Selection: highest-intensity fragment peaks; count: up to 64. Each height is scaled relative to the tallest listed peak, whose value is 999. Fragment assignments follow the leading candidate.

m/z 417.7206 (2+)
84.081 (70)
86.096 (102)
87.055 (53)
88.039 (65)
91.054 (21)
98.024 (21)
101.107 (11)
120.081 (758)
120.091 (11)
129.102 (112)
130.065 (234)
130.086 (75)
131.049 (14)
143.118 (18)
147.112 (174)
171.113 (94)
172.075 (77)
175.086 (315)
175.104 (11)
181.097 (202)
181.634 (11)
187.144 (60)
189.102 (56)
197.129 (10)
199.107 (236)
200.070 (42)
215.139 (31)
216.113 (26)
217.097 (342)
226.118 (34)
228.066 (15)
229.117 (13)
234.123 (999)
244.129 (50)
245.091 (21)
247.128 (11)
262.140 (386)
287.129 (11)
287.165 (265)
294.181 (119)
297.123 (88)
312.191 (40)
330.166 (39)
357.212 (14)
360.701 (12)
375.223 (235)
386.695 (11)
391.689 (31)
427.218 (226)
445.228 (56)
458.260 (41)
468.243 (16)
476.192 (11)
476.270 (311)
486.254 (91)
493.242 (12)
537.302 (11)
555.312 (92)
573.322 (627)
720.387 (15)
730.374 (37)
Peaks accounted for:
- 147.112: y1
- 262.140: y2
- 375.223: y3
- 476.270: y4
- 573.322: y5
- 287.165: y5(2+)
- 720.387: y6
- 360.701: y6(2+)
- 129.102: y1-18
- 130.086: y1-17
- 244.129: y2-18
- 357.212: y3-18
- 458.260: y4-18
- 555.312: y5-18
- 245.091: b2-17
- 87.055: a1
- 234.123: a2
- 171.113: int PT-28
- 181.097: int PT-18
- 187.144: int TI-28
- 197.129: int TI-18
- 199.107: int PT
- 215.139: int TI
- 229.117: int ID
- 294.181: int PTI-18
- 312.191: int PTI
- 330.166: int TID
- 427.218: int PTID
- 84.081: imm K-17
- 86.096: imm L/I
- 88.039: imm D
- 101.107: imm K
- 120.081: imm F
ID: NFPTIDK
Est. probability: 99%
PTMs: none; Molecular formula: C38H59N9O12; Calculated monoisotopic mass: 833.4283 Da; Matched intensity: 77%; Cleavages seen: 6 of 6; Protein: Ribulose bisphosphate carboxylase large chain (rbcL, O03042); Location: 468-474; Neutral mass: 833.427 Da

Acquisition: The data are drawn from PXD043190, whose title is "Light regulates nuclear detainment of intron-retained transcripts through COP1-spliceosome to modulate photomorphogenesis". Material from Arabidopsis thaliana was analysed. Sample details: genotype: DCS2 overexpression (YFP tag); treatment: immunoprecipitation bait DCS2 (YFP tag). Protease for the digest: trypsin. Recorded with HCD fragmentation (instrument: Orbitrap Fusion).